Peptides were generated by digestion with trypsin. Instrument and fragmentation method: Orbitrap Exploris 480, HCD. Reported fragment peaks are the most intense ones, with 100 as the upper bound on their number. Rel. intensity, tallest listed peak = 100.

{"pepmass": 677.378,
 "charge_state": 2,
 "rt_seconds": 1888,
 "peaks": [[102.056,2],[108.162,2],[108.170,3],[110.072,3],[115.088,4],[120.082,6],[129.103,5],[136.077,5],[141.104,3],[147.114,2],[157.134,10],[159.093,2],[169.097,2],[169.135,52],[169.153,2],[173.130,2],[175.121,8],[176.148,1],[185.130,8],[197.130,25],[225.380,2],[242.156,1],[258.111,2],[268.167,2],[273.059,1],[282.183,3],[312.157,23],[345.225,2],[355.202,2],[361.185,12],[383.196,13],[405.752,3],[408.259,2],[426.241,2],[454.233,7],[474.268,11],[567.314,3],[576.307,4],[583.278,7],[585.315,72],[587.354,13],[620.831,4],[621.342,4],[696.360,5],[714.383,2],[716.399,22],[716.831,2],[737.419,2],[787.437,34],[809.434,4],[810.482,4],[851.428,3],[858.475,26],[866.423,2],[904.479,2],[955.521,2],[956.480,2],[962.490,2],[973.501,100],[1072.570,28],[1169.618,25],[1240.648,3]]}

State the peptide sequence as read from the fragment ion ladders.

The precursor has m/z 677.378 and charge 2+, which gives a neutral mass of 1352.741 Da.

From a start of water plus a proton (19.018), the y ions read from the C-terminal end:
y1 175.121: +156.103 = R
y ion 361.185: +186.064 = a gap that may be W, or A + D, or E + G (this step gives no order)
y ion 474.268: +113.083 = L/I
y ion 587.354: +113.086 = L/I
y ion 716.399: +129.045 = E
y ion 787.437: +71.038 = A
y ion 858.475: +71.038 = A
y ion 973.501: +115.026 = D
y ion 1072.570: +99.069 = V
y ion 1169.618: +97.048 = P
y ion 1240.648: +71.030 = A
The whole peptide (MH+) lies 113.10 above the last y ion, matching L/I

b ions read from the N-terminal end; the starting point is a proton (1.007):
b2 185.130: +184.123 = a gap that may be A + L/I (this step gives no order)
b3 282.183: +97.053 = P
b ion 567.314: +285.131 = a gap that may be E + R, or V + W (this step gives no order)

Putting the steps together: LAPVDAAELL[gap 186.064]R. This is not a full sequence. L = Leu or Ile.

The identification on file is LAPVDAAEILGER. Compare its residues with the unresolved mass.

GE accounts for the 186.064 gap (calc. 186.064).
Peptide mass: 1352.730 Da (calculated).

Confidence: near certain
Fragment assignments: immonium E = 102.056 | int(AP-CO) = 141.104 | a2 = 157.134 | int(AP) = 169.097 | int(PV-CO) = 169.135 | y1 = 175.121 | b2 = 185.130 | int(PV) = 197.130 | int(DAA) = 258.111 | int(APV) = 268.167 | b3 = 282.183 | int(PVD) = 312.157 | y3 = 361.185 | int(APVD) = 383.196 | int(PVDAA) = 454.233 | y4 = 474.268 | b6 = 567.314 | y11-H2O++ = 576.307 | int(PVDAAE) = 583.278 | y11++ = 585.315 | y5 = 587.354 | y12++ = 620.831 | y6 = 716.399 | y7 = 787.437 | y8 = 858.475 | y9-NH3 = 956.480 | y9 = 973.501 | y10 = 1072.570 | y11 = 1169.618 | y12 = 1240.648